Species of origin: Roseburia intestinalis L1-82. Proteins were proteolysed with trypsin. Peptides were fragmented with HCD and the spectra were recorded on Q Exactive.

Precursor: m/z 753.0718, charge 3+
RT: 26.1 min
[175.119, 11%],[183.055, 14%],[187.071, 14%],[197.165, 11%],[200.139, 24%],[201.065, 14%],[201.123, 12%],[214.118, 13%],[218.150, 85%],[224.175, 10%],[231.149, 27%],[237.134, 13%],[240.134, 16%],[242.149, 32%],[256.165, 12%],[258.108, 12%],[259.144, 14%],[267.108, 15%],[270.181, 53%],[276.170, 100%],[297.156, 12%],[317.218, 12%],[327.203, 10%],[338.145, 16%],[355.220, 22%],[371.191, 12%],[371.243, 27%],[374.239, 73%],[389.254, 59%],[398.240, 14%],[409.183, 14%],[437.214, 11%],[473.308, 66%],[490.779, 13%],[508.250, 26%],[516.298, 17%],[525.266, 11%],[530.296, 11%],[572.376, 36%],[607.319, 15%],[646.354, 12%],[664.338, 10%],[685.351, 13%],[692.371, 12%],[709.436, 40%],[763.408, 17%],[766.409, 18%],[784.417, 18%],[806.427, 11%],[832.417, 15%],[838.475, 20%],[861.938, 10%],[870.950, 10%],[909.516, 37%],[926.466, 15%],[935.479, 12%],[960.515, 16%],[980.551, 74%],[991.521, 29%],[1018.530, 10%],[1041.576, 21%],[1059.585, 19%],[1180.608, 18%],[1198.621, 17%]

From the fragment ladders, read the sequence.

The precursor appears at m/z 753.0718 with charge 3+; its neutral mass is 2256.194 Da.

y series, C-terminal end first, starting from the mass of water plus a proton (19.018):
y2 218.150: +199.132 = tentatively A + K, order unknown
y3 317.218: +99.068 = V
y4 374.239: +57.021 = G
y5 473.308: +99.069 = V
y6 572.376: +99.068 = V
y7 709.436: +137.060 = H
y8 838.475: +129.039 = E
y9 909.516: +71.041 = A
y10 980.551: +71.035 = A
y? 1198.621: +218.070 = tentatively A + M(+15.99), or M + S, order unknown
Delta mass, final y ion to intact peptide (MH+): 1058.58 = residues left unassigned

b ions: N-terminus first, starting mass one proton (1.007):
b2 276.170: +275.163 = tentatively F + K, order unknown
b3 389.254: +113.084 = L/I
b5 646.354: +257.100 = tentatively A + W, or C(+57.02) + P, or E + Q, order unknown
b? 832.417: +186.063 = tentatively W, or A + D, or E + G, order unknown
b? 960.515: +128.098 = K
b? 1059.585: +99.070 = V

What the steps support is [275.163]L[257.100][186.063]KV[218.070]AAEHVVGV[199.132]; they leave the rest open. Leu and Ile weigh the same, so both are written L.

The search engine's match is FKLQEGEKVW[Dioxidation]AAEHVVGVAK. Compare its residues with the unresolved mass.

The gap of 275.163 is FK, calculated 275.163.
The gap of 257.100 is QE, calculated 257.101.
The gap of 186.063 is GE, calculated 186.064.
The gap of 218.070 is W[Dioxidation], calculated 218.069.
The gap of 199.132 is AK, calculated 199.132.
Total: 2256.190 Da calculated, 2256.194 Da from the precursor.

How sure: 0.90
What each peak is: internal-EG = 187.07, y2-18 = 200.14, y2-17 = 201.12, y2 = 218.15, internal-HV = 237.13, internal-LQ = 242.15, internal-VVG = 256.17, internal-QE = 258.11, b2-17 = 259.14, internal-EH = 267.11, b2 = 276.17, y3 = 317.22, internal-VGVA = 327.20, internal-AEH = 338.15, y7^2 = 355.22, internal-LQE = 371.19, b3-18 = 371.24, y4 = 374.24, b3 = 389.25, internal-AAEH = 409.18, internal-AEHV = 437.21, y5 = 473.31, y10^2 = 490.78, b9^2 = 530.30, y6 = 572.38, b5 = 646.35, y7 = 709.44, y15^2 = 806.43, b7 = 832.42, y8 = 838.48, y16-18^2 = 861.94, y16^2 = 870.95, y9 = 909.52, y17-17^2 = 926.47, b8 = 960.52, y10 = 980.55, y18^2 = 991.52, b9-18 = 1041.58, b9 = 1059.59, y11-18 = 1180.61, y11 = 1198.62